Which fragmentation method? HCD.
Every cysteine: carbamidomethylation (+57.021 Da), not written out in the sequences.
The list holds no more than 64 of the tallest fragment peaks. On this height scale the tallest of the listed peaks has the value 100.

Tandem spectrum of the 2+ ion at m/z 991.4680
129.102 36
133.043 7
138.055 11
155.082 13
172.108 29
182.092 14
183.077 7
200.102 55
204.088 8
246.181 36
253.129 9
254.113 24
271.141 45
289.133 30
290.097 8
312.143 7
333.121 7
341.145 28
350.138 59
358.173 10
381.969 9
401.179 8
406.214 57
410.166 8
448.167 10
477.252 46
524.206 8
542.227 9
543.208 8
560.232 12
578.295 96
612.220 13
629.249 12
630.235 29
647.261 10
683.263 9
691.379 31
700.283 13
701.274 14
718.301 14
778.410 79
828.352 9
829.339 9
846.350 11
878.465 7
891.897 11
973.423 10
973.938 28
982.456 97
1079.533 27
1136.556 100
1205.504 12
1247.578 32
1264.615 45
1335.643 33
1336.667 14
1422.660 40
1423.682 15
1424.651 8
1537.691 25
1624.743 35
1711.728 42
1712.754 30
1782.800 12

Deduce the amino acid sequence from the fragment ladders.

The precursor ion at m/z 991.4680 carries charge 2+, so its neutral mass is 1980.921 Da.

y-ion ladder, read starting at the C-terminus, from H2O plus a proton (19.018):
y2 246.181: +227.163 = a gap that may be K + V (this step gives no order)
y3 406.214: +160.033 = C(+57.02)
y4 477.252: +71.038 = A
y5 578.295: +101.043 = T
y6 691.379: +113.084 = L/I
y7 778.410: +87.031 = S
y ion 1079.533: +301.123 = a gap that may be D + W (this step gives no order)
y ion 1136.556: +57.023 = G
y ion 1264.615: +128.059 = Q
y ion 1335.643: +71.028 = A
y ion 1537.691: +202.048 = a gap that may be D + S (this step gives no order)
y ion 1782.800: +245.109 = a stretch of undetermined residues
From the end of the y ladder to the whole peptide (MH+): 199.13 = a gap that may be A + K (this step gives no order)

b ladder (N-terminus first), start = proton (1.007):
b2 200.102: +199.095 = a gap that may be A + Q (this step gives no order)
b3 271.141: +71.039 = A
b4 358.173: +87.032 = S
b6 560.232: +202.059 = a gap that may be A + M, or D + S (this step gives no order)
b7 647.261: +87.029 = S
b8 718.301: +71.040 = A
b9 846.350: +128.049 = Q

Between the cleavages of b 358.173 and y 1537.691, by the precursor mass: 87.07 = S
Between the cleavages of b 560.232 and y 1537.691, by the precursor mass: 114.99 = D

These singly charged ions give only part of the sequence: [199.095]ASSDSAQG[301.123]SLTAC[227.163]. L = Leu or Ile.

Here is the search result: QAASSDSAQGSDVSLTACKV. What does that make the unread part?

199.095 Da is QA, whose residues add up to 199.096.
301.123 Da is SDV, whose residues add up to 301.127.
227.163 Da is KV, whose residues add up to 227.163.
Calculated mass 1980.906 Da; observed 1980.921 Da.

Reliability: 0.99
Interpreted peaks: y11 at 1136.556, precursor-H2O++ at 982.456, y5 at 578.295, y7 at 778.410, y3 at 406.214, b2 at 200.102, y4 at 477.252, b3 at 271.141, y12 at 1264.615, y2 at 246.181, y16 at 1624.743, y13 at 1335.643, y12-NH3 at 1247.578, y6 at 691.379, int(CK) at 289.133, b7-NH3 at 630.235, a2 at 172.108, b4-NH3 at 341.145, y10 at 1079.533, y15 at 1537.691, b3-NH3 at 254.113, b2-H2O at 182.092, b8 at 718.301, b8-NH3 at 701.274, b8-H2O at 700.283, b7-H2O at 629.249, b6 at 560.232, y18 at 1782.800, b9 at 846.350, y18++ at 891.897, b7 at 647.261, b4 at 358.173, b6-H2O at 542.227, b9-NH3 at 829.339, b3-H2O at 253.129, b9-H2O at 828.352, b6-NH3 at 543.208, int(SSD) at 290.097, b2-NH3 at 183.077, imm C(cam) at 133.043, int(TAC) at 333.121